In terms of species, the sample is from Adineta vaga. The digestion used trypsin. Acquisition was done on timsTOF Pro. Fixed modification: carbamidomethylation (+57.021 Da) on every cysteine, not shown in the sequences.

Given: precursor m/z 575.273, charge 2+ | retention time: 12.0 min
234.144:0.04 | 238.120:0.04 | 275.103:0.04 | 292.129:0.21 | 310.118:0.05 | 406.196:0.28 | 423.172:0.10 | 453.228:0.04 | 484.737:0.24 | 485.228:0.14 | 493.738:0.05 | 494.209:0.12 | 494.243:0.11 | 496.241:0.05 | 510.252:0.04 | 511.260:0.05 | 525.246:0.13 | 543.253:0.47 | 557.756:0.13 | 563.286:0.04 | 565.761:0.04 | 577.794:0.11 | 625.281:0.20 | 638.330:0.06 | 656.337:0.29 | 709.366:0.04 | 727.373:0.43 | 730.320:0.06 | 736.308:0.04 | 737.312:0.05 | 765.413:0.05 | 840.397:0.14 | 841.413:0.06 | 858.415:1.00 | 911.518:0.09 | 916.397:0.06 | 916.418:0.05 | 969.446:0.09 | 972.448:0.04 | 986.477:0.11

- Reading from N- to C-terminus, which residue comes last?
  Lysine (K)

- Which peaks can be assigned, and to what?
  858.415  y8
543.253  y5
727.373  y7
656.337  y6
406.196  y4
484.737  y9-H2O++
292.129  b2
840.397  y8-H2O
485.228  y9-NH3++
525.246  y5-H2O
494.209  b4
986.477  y9
423.172  b3
969.446  y9-NH3
638.330  y6-H2O
916.397  b8
493.738  y9++
310.118  int. HGD
709.366  y7-H2O
234.144  y2
453.228  int. MAIH
275.103  b2-NH3

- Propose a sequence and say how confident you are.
  YQMAIHGDSK
Assignment confidence: 0.99

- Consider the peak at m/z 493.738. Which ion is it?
  m/z 493.738 is y9++: the last 9 residues (QMAIHGDSK), charge 2+.

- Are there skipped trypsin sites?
  Missed cleavages: none.